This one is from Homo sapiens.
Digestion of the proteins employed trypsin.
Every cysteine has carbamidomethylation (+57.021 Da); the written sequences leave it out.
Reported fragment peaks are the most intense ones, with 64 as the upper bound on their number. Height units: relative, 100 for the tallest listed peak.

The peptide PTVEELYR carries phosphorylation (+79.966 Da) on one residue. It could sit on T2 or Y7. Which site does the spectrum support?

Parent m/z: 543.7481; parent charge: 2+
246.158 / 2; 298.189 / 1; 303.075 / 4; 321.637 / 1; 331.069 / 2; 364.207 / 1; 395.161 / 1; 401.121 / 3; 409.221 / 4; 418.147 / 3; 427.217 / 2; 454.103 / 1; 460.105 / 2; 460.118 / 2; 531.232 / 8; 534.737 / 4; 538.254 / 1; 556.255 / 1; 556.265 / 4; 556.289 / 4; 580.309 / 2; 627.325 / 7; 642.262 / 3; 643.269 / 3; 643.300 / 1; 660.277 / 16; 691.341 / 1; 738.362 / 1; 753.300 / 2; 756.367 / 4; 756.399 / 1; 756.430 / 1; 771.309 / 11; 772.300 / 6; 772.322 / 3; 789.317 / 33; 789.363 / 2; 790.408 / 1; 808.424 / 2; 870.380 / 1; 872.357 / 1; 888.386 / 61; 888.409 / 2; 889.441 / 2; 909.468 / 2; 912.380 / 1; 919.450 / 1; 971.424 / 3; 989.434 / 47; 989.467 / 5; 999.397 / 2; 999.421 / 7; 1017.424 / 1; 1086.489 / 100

The site is Y7: PTVEELY[+79.9663]R. On the basis of y4 at 660.277, y5 at 789.317 and y6 at 888.386, the site that fits is Y7, not T2.

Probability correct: 99%
Assigned peaks:
  1086.489 precursor
  888.386 y6
  989.434 y7
  789.317 y5
  660.277 y4
  771.309 y5-18
  531.232 y3
  772.300 y5-17
  556.265 b5
  534.737 precursor-18(2+)
  418.147 y2
  971.424 y7-18
  642.262 y4-18
  401.121 y2-17
  427.217 b4
  538.254 b5-18
  912.380 b7
  321.637 y4-18(2+)
  870.380 y6-18
  395.161 y5(2+)